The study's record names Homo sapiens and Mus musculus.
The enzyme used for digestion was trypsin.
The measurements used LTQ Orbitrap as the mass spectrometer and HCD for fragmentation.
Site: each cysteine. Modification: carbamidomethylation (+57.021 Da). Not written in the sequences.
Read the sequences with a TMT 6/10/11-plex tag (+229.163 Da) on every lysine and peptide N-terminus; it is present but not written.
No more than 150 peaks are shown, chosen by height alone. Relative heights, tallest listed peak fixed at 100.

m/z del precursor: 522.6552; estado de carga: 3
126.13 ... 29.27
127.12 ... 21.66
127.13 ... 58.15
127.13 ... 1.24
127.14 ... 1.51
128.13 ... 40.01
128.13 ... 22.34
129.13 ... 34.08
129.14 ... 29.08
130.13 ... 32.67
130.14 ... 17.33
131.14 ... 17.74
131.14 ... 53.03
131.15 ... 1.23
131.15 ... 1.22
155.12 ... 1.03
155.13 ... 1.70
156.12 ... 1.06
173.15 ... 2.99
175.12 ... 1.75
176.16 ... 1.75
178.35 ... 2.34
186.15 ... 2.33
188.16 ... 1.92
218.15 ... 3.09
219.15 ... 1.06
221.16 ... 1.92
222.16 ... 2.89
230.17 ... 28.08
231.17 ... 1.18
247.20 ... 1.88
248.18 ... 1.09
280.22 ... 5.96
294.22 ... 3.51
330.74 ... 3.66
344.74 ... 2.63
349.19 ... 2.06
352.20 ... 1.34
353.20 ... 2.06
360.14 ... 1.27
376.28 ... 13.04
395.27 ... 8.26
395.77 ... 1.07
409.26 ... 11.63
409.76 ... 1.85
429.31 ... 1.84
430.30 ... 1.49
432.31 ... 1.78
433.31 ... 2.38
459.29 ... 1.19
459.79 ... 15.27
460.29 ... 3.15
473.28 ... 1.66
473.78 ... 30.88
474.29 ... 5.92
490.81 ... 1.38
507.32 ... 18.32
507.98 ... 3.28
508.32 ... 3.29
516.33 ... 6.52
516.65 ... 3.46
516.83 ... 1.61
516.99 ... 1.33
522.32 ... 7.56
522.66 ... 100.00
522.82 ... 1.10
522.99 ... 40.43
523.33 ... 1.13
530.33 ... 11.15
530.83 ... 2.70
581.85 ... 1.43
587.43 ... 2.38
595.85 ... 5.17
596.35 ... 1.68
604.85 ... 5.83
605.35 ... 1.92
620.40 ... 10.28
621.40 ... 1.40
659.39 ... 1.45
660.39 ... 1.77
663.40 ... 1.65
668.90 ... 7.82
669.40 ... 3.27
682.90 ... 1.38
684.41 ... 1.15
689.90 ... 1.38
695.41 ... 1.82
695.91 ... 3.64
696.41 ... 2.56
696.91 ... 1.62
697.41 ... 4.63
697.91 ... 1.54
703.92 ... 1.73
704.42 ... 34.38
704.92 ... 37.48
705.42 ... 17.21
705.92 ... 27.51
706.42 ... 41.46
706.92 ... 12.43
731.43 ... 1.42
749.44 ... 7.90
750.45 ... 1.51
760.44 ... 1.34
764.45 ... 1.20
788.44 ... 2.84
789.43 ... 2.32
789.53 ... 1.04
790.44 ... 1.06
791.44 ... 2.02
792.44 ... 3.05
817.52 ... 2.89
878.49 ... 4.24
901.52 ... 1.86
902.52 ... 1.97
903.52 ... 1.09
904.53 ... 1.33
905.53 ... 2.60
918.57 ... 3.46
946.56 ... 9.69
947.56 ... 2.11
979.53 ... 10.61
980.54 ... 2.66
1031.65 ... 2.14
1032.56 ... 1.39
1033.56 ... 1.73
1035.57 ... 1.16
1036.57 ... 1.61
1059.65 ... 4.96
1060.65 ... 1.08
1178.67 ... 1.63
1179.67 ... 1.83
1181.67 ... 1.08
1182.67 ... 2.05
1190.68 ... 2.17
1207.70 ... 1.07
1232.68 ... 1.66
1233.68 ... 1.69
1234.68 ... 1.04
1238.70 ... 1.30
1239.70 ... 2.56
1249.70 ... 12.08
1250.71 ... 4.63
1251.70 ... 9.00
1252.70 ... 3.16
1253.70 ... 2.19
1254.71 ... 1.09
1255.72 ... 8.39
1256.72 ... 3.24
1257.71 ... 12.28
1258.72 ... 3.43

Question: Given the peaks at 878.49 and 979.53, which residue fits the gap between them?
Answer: Taking the difference yields 101.04, in agreement with threonine (T), residue mass 101.05.

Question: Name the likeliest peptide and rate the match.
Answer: KTEEIMK 99%

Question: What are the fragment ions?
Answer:
376.28 y1
507.32 y2
620.40 y3
749.44 y4
878.49 y5
979.53 y6
587.43 b1
294.22 b1++
344.74 b2++
817.52 b3
409.26 b3++
946.56 b4
473.78 b4++
1059.65 b5
530.33 b5++
1190.68 b6
595.85 b6++
731.43 y4-H2O
789.53 a3
918.57 a4
1031.65 a5
516.65 precursor-H2O+++
522.66 precursor+++
360.14 internal-TEE
230.17 intact tag
126.13 reporter ion
127.12 reporter ion
127.13 reporter ion
127.13 reporter ion
127.14 reporter ion
128.13 reporter ion
128.13 reporter ion
129.13 reporter ion
129.14 reporter ion
130.13 reporter ion
130.14 reporter ion
131.14 reporter ion
131.14 reporter ion
131.15 reporter ion
131.15 reporter ion
231.17 intact tag M+1
409.76 b3++ M+1
474.29 b4++ M+1
508.32 y2 M+1
516.99 precursor-H2O+++ M+1
522.99 precursor+++ M+1
523.33 precursor+++ M+2
530.83 b5++ M+1
596.35 b6++ M+1
621.40 y3 M+1
750.45 y4 M+1
947.56 b4 M+1
980.54 y6 M+1
1060.65 b5 M+1

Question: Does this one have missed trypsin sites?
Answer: Yes, 1; the enzyme did not cut after K1.

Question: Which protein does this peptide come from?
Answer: Acyl-coenzyme A diphosphatase NUDT19 (NUDT19, A8MXV4, Homo sapiens), residues 328 to 334.

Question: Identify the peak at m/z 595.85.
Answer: At m/z 595.85 the ion is b6++, which denotes the first 6 residues (KTEEIM), charge 2+.